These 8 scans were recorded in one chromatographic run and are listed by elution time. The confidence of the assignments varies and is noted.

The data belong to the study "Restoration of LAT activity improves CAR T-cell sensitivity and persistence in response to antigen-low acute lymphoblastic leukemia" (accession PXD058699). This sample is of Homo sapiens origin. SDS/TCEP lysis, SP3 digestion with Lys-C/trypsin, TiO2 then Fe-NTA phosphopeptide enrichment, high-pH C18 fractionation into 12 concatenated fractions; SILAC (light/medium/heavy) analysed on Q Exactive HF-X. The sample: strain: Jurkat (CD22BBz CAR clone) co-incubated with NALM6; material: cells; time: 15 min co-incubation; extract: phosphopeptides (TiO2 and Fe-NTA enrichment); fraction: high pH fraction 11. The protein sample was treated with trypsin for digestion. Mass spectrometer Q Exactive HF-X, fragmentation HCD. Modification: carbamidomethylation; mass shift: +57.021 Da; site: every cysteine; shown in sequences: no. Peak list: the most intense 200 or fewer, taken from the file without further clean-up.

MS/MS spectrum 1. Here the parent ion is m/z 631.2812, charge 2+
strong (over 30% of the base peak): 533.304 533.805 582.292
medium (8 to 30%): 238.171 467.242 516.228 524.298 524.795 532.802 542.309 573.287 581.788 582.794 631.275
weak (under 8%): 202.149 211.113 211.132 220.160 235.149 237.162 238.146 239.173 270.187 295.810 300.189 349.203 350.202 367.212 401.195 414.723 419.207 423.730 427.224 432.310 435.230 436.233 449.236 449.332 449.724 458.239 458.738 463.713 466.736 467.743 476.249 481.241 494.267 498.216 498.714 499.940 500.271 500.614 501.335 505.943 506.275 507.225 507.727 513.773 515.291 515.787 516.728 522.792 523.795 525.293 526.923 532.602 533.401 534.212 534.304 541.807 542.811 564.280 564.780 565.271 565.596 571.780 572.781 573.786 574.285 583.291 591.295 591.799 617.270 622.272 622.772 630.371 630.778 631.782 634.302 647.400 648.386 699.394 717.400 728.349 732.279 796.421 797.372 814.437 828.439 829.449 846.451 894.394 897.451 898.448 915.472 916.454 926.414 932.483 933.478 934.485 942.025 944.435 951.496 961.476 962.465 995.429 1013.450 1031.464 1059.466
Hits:
* K[Label:2H(4)]HR[Label:13C(6)]S[Phospho]ES[Phospho]ESK[Label:2H(4)], probability 0.95
Error: +2.4 ppm
Species: Homo sapiens
Residues the ladder does not order: K1-H2, S4-E5, S8-K9
Identified fragments: 238.17 -> y2, 367.21 -> y3, 534.21 -> y4, 270.19 -> b2, 432.31 -> b3, 728.35 -> b5, 220.16 -> y2-H2O, 349.20 -> y3-H2O, 436.23 -> y4-H3PO4, 732.28 -> y6-H3PO4, 894.39 -> y7-H3PO4, 1031.46 -> y8-H3PO4, 516.23 -> y8-H3PO4++, 501.34 -> b4-H3PO4, 797.37 -> b6-H3PO4, 926.41 -> b7-H3PO4, 463.71 -> b7-H3PO4++, 1013.45 -> b8-H3PO4, 507.23 -> b8-H3PO4++, 582.29 -> precursor-H3PO4++, 622.27 -> precursor-H2O++, 239.17 -> y2 iso1, 507.73 -> b8-H3PO4++ iso1, 516.73 -> y8-H3PO4++ iso1, 582.79 -> precursor-H3PO4++ iso1, 583.29 -> precursor-H3PO4++ iso2, 622.77 -> precursor-H2O++ iso1

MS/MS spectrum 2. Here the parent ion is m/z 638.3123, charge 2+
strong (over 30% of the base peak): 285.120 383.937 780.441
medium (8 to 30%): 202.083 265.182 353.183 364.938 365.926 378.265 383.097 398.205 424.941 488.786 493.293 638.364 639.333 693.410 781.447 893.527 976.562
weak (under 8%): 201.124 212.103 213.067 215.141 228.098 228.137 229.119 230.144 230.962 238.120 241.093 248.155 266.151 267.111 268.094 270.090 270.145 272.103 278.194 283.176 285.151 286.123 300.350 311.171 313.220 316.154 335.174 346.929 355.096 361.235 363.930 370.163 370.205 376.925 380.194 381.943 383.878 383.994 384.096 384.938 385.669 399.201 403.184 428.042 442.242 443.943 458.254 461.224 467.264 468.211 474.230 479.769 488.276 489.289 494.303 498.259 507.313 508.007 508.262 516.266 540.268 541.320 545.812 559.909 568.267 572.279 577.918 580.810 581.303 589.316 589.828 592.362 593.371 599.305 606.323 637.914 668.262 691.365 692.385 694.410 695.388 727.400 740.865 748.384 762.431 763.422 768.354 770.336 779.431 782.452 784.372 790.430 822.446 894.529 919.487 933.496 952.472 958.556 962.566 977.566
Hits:
* SNT[Phospho]ISTVDLNK[Label:2H(4)], probability 0.99
Error: +3.4 ppm
Species: Homo sapiens
Residues the ladder does not order: S1-N2, N10-K11
Identified fragments: 265.18 -> y2, 378.27 -> y3, 493.29 -> y4, 592.36 -> y5, 693.41 -> y6, 780.44 -> y7, 893.53 -> y8, 202.08 -> b2, 383.10 -> b3, 248.16 -> y2-NH3, 762.43 -> y7-H2O, 763.42 -> y7-NH3, 976.56 -> y9-H3PO4, 488.79 -> y9-H3PO4++, 545.81 -> y10-H3PO4++, 285.12 -> b3-H3PO4, 398.21 -> b4-H3PO4, 201.12 -> IS internal, 228.14 -> LN internal, 229.12 -> DL internal, 316.15 -> TVD internal, 403.18 -> STVD internal, 286.12 -> b3-H3PO4 iso1, 489.29 -> y9-H3PO4++ iso1, 593.37 -> y5 iso1, 694.41 -> y6 iso1, 781.45 -> y7 iso1, 782.45 -> y7 iso2, 894.53 -> y8 iso1, 977.57 -> y9-H3PO4 iso1

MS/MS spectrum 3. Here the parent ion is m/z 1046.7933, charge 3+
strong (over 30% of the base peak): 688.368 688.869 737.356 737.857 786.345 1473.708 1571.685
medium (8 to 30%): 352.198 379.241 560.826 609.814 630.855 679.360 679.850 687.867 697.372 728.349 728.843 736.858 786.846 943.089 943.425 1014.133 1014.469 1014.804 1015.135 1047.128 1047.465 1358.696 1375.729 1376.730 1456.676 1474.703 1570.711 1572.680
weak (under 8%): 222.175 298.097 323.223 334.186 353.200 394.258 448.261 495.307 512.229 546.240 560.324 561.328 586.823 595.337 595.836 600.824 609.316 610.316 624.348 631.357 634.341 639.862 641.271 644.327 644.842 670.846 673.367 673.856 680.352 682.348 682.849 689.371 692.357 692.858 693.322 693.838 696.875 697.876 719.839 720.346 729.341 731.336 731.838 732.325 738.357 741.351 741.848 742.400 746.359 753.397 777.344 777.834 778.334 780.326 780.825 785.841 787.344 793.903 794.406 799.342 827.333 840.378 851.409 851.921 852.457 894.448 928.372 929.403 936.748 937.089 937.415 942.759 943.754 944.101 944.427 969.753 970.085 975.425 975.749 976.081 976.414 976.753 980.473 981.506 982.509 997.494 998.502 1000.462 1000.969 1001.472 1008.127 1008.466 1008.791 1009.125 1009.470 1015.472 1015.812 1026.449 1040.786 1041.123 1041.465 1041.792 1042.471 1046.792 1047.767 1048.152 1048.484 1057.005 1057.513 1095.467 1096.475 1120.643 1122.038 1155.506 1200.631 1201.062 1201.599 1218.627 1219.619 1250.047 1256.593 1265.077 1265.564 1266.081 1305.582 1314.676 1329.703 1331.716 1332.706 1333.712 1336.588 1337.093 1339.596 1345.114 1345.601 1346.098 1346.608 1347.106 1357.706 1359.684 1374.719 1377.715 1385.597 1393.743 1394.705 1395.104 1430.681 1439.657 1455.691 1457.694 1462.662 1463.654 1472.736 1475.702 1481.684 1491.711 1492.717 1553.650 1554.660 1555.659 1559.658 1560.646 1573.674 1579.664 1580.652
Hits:
* TLHCEGTEINS[Phospho]DDEQESK[Label:2H(4)]EVEETATAK[Label:2H(4)], probability 0.90
Error: +3.5 ppm
Species: Homo sapiens
Residues the ladder does not order: T1-H3, G6-T7, S11-D12, E14-Q15, S17-K18, A26-K27
Identified fragments: 222.18 -> y2, 323.22 -> y3, 394.26 -> y4, 495.31 -> y5, 624.35 -> y6, 753.40 -> y7, 852.46 -> y8, 981.51 -> y9, 600.82 -> y11++, 1329.70 -> y12, 793.90 -> y14++, 851.41 -> y15++, 352.20 -> b3, 512.23 -> b4, 641.27 -> b5, 799.34 -> b7, 928.37 -> b8, 1041.47 -> b9, 1155.51 -> b10, 1000.46 -> y18-H3PO4++, 1057.01 -> y19-H3PO4++, 1265.08 -> y23-H3PO4++, 1345.11 -> y24-H3PO4++, 334.19 -> b3-H2O, 1014.13 -> precursor-H3PO4+++, 1040.79 -> precursor-H2O+++, 1046.79 -> precursor+++, 353.20 -> b3 iso1, 794.41 -> y14++ iso1, 982.51 -> y9 iso1, 1000.97 -> y18-H3PO4++ iso1, 1001.47 -> y18-H3PO4++ iso2, 1014.47 -> precursor-H3PO4+++ iso1, 1014.80 -> precursor-H3PO4+++ iso2, 1015.14 -> precursor-H3PO4+++ iso3, 1041.12 -> precursor-H2O+++ iso1, 1042.47 -> b9 iso1, 1047.13 -> precursor+++ iso1, 1047.47 -> precursor+++ iso2, 1057.51 -> y19-H3PO4++ iso1

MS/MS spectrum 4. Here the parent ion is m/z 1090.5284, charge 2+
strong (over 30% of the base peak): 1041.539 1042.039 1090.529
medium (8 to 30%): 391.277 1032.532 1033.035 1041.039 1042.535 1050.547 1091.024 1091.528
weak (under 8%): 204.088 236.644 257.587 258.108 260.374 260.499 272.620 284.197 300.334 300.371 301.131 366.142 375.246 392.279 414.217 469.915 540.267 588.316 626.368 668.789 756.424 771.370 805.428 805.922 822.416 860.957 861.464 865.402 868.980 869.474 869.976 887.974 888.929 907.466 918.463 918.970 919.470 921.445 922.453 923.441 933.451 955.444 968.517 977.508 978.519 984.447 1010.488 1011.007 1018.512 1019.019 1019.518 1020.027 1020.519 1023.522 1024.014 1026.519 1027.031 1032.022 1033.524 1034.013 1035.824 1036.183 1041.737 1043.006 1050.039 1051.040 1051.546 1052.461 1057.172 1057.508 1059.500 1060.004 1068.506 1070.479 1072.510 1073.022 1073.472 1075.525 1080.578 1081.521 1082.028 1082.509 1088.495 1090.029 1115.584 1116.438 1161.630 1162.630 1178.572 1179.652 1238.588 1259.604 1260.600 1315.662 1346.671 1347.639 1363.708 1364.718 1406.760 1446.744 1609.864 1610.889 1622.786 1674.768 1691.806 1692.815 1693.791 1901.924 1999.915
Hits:
* AGSEPETSR[Label:13C(6)]PSPLGSYS[Phospho]PIR[Label:13C(6)], probability 0.85
Error: +3.4 ppm
Species: Homo sapiens
Residues the ladder does not order: A1-E4, P5-E6, T7-R9, P12-L13, G14-Y16, P18-I19
Identified fragments: 391.28 -> y3, 865.40 -> y7, 1075.53 -> y9, 1259.60 -> y11, 805.43 -> y14++, 918.46 -> y16++, 921.45 -> b9, 1018.51 -> b10, 1315.66 -> b13, 1622.79 -> b16, 1999.92 -> b19, 540.27 -> y4-H2O, 1057.51 -> y9-H2O, 1161.63 -> y11-H3PO4, 756.42 -> y14-H3PO4++, 869.47 -> y16-H3PO4++, 977.51 -> y18-H3PO4++, 1088.50 -> b11-NH3, 1691.81 -> b17-H3PO4, 1901.92 -> b19-H3PO4, 1041.54 -> precursor-H3PO4++, 1081.52 -> precursor-H2O++, 1090.53 -> precursor++, 392.28 -> y3 iso1, 869.98 -> y16-H3PO4++ iso1, 918.97 -> y16++ iso1, 919.47 -> y16++ iso2, 922.45 -> b9 iso1, 1042.04 -> precursor-H3PO4++ iso1, 1042.54 -> precursor-H3PO4++ iso2, 1082.03 -> precursor-H2O++ iso1, 1091.02 -> precursor++ iso1, 1091.53 -> precursor++ iso2, 1162.63 -> y11-H3PO4 iso1, 1260.60 -> y11 iso1, 1692.82 -> b17-H3PO4 iso1

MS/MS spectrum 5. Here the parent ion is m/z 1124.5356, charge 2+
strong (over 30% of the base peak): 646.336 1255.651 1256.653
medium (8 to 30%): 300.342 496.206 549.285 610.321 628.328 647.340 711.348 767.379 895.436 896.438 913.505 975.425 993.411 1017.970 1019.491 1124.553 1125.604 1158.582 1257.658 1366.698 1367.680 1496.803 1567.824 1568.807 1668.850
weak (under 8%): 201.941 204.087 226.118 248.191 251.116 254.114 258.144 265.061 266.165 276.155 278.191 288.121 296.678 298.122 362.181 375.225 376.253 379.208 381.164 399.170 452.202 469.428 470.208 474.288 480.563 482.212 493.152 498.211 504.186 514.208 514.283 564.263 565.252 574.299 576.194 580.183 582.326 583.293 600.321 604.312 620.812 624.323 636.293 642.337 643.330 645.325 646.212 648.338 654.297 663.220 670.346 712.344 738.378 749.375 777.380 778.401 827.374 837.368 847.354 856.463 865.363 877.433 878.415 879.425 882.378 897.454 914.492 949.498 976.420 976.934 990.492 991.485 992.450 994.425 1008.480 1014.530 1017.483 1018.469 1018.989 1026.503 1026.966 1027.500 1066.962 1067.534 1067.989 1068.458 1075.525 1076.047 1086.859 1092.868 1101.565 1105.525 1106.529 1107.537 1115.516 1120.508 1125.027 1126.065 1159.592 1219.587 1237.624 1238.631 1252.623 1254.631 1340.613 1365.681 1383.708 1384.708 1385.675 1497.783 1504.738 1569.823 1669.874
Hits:
* S[Phospho]PSPMTALQPGSTGPLPPADDK[Label:2H(4)], probability 0.70
* SPS[Phospho]PMTALQPGSTGPLPPADDK[Label:2H(4)], probability 0.30
Positional isomers that this scan does not fully resolve.
Species: Homo sapiens
Identified fragments under the best match: 266.17 -> y2, 549.29 -> y5, 646.34 -> y6, 856.46 -> y8, 913.51 -> y9, 1014.53 -> y10, 1101.57 -> y11, 1158.58 -> y12, 1255.65 -> y13, 628.33 -> y13++, 1383.71 -> y14, 1496.80 -> y15, 1567.82 -> y16, 1668.85 -> y17, 265.06 -> b2, 580.18 -> b5, 865.36 -> b8, 993.41 -> b9, 1237.62 -> y13-H2O, 1365.68 -> y14-H2O, 1366.70 -> y14-NH3, 254.11 -> b3-H3PO4, 482.21 -> b5-H3PO4, 663.22 -> b6-H2O, 654.30 -> b7-H3PO4, 767.38 -> b8-H3PO4, 847.35 -> b8-H2O, 895.44 -> b9-H3PO4, 1504.74 -> b16-H3PO4, 1075.53 -> precursor-H3PO4++, 1115.52 -> precursor-H2O++, 226.12 -> QP internal, 496.21 -> PPADD internal, 647.34 -> y6 iso1, 648.34 -> y6 iso2, 896.44 -> b9-H3PO4 iso1, 1159.59 -> y12 iso1, 1238.63 -> y13-H2O iso1, 1256.65 -> y13 iso1, 1257.66 -> y13 iso2, 1384.71 -> y14 iso1

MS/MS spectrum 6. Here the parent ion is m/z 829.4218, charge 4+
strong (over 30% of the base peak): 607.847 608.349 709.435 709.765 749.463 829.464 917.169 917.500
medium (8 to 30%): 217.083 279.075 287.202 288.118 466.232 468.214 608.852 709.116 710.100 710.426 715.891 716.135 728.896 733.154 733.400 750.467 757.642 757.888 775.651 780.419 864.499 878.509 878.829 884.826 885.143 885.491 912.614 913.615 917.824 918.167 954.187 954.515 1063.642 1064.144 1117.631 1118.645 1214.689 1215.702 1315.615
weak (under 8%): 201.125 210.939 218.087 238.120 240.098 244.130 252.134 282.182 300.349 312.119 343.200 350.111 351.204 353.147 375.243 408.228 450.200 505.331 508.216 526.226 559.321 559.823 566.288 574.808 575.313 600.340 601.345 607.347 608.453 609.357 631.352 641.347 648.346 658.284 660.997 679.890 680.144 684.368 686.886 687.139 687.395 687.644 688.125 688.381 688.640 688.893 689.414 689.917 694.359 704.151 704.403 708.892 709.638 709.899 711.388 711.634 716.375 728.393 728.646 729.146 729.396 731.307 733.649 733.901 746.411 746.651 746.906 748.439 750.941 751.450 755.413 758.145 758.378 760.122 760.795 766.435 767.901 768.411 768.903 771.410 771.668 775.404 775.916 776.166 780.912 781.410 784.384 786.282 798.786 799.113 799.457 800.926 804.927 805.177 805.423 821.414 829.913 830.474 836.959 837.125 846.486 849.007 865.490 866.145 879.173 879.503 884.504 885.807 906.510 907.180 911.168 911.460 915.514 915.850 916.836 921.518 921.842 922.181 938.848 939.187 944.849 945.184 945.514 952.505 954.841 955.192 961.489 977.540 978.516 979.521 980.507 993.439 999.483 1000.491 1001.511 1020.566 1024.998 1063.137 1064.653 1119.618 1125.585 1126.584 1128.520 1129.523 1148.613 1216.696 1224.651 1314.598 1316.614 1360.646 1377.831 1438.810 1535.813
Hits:
* TDAPT[Phospho]PGSNST[Phospho]PGLR[Label:13C(6)]PVPGK[Label:2H(4)]PPGVDPLASSLR[Label:13C(6)], probability 0.35
* TDAPT[Phospho]PGSNS[Phospho]TPGLR[Label:13C(6)]PVPGK[Label:2H(4)]PPGVDPLASSLR[Label:13C(6)], probability 0.15
* TDAPT[Phospho]PGS[Phospho]NSTPGLR[Label:13C(6)]PVPGK[Label:2H(4)]PPGVDPLASSLR[Label:13C(6)], probability 0.15
* TDAPTPGS[Phospho]NST[Phospho]PGLR[Label:13C(6)]PVPGK[Label:2H(4)]PPGVDPLASSLR[Label:13C(6)], probability 0.10
Positional isomers that this scan does not fully resolve.
Identified fragments under the best match: 749.46 -> y7, 375.24 -> y7++, 864.50 -> y8, 1020.57 -> y10, 1117.63 -> y11, 559.32 -> y11++, 1214.69 -> y12, 607.85 -> y12++, 750.94 -> y15++, 849.01 -> y17++, 1063.64 -> y21++, 709.44 -> y21+++, 798.79 -> y23+++, 884.83 -> y26+++, 917.17 -> y27+++, 757.64 -> y29++++, 775.40 -> y30++++, 217.08 -> b2, 288.12 -> b3, 846.49 -> y8-H2O, 468.21 -> b5-H3PO4, 804.93 -> precursor-H3PO4++++, 201.13 -> SL internal, 252.13 -> PPG internal, 279.08 -> PT[Phospho] internal, 282.18 -> PLA internal, 287.20 -> PGK[Label:2H(4)] internal, 350.11 -> APT[Phospho] internal, 351.20 -> PVPG internal, 466.23 -> PPGVD internal, 218.09 -> b2 iso1, 559.82 -> y11++ iso1, 608.35 -> y12++ iso1, 608.85 -> y12++ iso2, 609.36 -> y12++ iso3, 709.77 -> y21+++ iso1, 710.10 -> y21+++ iso2, 750.47 -> y7 iso1, 751.45 -> y15++ iso1, 757.89 -> y29++++ iso1, 758.15 -> y29++++ iso2, 775.65 -> y30++++ iso1, 799.11 -> y23+++ iso1, 805.18 -> precursor-H3PO4++++ iso1, 805.42 -> precursor-H3PO4++++ iso2, 917.50 -> y27+++ iso1, 1064.14 -> y21++ iso1, 1064.65 -> y21++ iso2, 1215.70 -> y12 iso1, 1216.70 -> y12 iso2

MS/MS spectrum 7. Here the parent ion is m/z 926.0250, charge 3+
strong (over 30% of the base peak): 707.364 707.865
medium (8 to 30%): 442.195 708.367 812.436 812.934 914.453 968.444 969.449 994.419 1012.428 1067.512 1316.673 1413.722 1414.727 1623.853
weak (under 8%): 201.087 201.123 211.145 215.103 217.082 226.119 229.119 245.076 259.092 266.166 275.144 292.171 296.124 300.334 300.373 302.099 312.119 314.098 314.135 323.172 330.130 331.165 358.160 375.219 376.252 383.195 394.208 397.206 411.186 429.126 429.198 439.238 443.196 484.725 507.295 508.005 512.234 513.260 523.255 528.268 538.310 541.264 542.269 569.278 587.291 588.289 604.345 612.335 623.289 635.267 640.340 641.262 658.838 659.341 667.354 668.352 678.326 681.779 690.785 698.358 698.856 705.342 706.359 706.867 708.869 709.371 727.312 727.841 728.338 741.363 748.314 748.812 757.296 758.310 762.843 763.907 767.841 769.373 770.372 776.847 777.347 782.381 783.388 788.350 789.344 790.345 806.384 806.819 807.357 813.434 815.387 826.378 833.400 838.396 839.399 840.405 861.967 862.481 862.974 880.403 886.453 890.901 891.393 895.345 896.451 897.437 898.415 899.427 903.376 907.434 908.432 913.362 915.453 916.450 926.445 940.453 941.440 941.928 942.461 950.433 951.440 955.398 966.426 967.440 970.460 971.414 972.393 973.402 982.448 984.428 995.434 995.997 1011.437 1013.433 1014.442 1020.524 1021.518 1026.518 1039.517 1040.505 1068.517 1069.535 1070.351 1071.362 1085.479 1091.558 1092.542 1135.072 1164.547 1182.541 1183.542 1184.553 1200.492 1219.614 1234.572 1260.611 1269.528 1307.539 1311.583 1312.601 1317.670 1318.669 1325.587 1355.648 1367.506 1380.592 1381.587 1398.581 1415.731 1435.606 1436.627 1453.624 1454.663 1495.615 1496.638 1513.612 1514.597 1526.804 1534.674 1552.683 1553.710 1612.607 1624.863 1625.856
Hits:
* R[Label:13C(6)]EFVEDGEVDES[Phospho]DIS[Phospho]DFEDMDK[Label:2H(4)], probability 0.99
Error: +3.7 ppm
Species: Homo sapiens
Residues the ladder does not order: R1-E2, S12-S15, F17-E18, D21-K22
Identified fragments: 266.17 -> y2, 397.21 -> y3, 512.23 -> y4, 788.35 -> y6, 903.38 -> y7, 292.17 -> b2, 439.24 -> b3, 538.31 -> b4, 667.35 -> b5, 782.38 -> b6, 839.40 -> b7, 968.44 -> b8, 484.73 -> b8++, 1067.51 -> b9, 1182.54 -> b10, 1311.58 -> b11, 972.39 -> y8-H3PO4, 1085.48 -> y9-H3PO4, 1367.51 -> y11-H3PO4, 275.14 -> b2-NH3, 950.43 -> b8-H2O, 1380.59 -> b12-H3PO4, 748.31 -> b13-H3PO4++, 940.45 -> a8, 1039.52 -> a9, 302.10 -> EDG internal, 668.35 -> b5 iso1, 748.81 -> b13-H3PO4++ iso1, 783.39 -> b6 iso1, 840.41 -> b7 iso1, 951.44 -> b8-H2O iso1, 969.45 -> b8 iso1, 970.46 -> b8 iso2, 973.40 -> y8-H3PO4 iso1, 1068.52 -> b9 iso1, 1183.54 -> b10 iso1, 1184.55 -> b10 iso2, 1381.59 -> b12-H3PO4 iso1

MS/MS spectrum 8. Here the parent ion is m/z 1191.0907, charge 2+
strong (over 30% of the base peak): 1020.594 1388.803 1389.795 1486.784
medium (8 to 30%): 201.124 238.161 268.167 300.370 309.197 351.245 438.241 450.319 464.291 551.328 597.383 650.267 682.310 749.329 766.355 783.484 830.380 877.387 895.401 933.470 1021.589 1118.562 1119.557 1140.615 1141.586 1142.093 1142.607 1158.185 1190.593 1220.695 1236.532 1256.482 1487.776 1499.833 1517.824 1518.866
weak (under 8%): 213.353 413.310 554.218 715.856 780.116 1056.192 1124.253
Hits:
* GGFSFGNVEPASLPS[Phospho]ASVFVLGR[Label:13C(6)], probability 0.85
Error: +4.6 ppm
Species: Homo sapiens
Residues the ladder does not order: G1-V8, P10-A16, S17-V18, G22-R23
Identified fragments: 238.16 -> y2, 351.25 -> y3, 450.32 -> y4, 597.38 -> y5, 783.48 -> y7, 1486.78 -> y14, 766.36 -> b8, 895.40 -> b9, 1020.59 -> y10-H3PO4, 1388.80 -> y14-H3PO4, 749.33 -> b8-NH3, 877.39 -> b9-H2O, 201.12 -> SL internal, 1021.59 -> y10-H3PO4 iso1, 1389.80 -> y14-H3PO4 iso1, 1487.78 -> y14 iso1